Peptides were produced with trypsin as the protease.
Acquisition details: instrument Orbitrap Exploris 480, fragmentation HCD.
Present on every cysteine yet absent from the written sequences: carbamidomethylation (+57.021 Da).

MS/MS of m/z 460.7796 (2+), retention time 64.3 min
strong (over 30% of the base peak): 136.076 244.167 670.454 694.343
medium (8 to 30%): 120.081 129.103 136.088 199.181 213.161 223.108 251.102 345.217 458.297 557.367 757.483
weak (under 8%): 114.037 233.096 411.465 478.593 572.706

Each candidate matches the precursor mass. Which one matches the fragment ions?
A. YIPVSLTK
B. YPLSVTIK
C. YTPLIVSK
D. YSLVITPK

Answer: D
Counting the matched b and y ions gives 1 for A, 1 for B, 1 for C and 7 for D.

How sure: good
Assignments: 129.103 y1-18, 136.076 imm Y, 213.161 int. LV, 223.108 a2, 233.096 b2-18, 244.167 y2, 251.102 b2, 345.217 y3, 458.297 y4, 557.367 y5, 670.454 y6, 757.483 y7